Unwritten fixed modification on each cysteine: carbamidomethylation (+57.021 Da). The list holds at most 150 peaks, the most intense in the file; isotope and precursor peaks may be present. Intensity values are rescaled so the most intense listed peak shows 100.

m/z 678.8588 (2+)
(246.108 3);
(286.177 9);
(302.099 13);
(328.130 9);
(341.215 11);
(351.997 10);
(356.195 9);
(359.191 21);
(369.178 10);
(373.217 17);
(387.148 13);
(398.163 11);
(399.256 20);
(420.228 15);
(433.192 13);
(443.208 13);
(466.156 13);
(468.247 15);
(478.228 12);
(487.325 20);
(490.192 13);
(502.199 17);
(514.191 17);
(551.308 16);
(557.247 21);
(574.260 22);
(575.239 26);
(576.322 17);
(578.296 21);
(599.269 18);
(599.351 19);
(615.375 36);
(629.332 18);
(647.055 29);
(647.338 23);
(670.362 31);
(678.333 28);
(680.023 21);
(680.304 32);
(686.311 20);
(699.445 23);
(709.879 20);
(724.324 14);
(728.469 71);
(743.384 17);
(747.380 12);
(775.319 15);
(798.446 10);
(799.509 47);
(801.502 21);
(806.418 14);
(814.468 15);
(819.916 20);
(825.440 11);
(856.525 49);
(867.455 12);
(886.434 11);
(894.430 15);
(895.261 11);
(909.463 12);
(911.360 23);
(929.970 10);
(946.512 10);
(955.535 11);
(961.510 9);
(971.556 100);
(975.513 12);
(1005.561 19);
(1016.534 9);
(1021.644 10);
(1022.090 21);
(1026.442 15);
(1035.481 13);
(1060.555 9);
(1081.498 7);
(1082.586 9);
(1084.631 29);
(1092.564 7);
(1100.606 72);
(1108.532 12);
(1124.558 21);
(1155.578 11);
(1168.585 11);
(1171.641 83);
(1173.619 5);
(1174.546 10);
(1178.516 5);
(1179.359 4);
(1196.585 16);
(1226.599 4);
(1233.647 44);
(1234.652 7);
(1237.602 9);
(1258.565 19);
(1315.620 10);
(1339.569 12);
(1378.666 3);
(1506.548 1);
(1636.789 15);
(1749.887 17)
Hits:
* NAAEN[Deamidated]GAIQNLIK (almost certain)
Modifications: deamidation on N5 | Elemental formula: C57H97N17O21 | Mass error: -1.1 ppm | Intensity explained: 28% | Taxon: Homo sapiens | Neutral mass: 1355.703 Da
Ions assigned:
y9: 971.56
y11: 1171.64
y10: 1100.61
y6: 728.47
y8: 856.53
y7: 799.51
y5: 615.38
y4: 487.33
b8-H2O: 724.32
int EN[Deamidated]G: 302.10
int IQN: 356.20
y10-H2O: 1082.59

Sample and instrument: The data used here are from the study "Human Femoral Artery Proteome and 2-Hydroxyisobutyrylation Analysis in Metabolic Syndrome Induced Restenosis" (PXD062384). The material is from Homo sapiens. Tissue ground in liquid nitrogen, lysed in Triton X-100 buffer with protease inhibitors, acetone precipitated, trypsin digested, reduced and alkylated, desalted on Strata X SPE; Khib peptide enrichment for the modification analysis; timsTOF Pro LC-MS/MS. Enzyme: trypsin. The data come from timsTOF Pro. Fragment m/z values are singly charged equivalents where a charge could be assigned, and as recorded otherwise.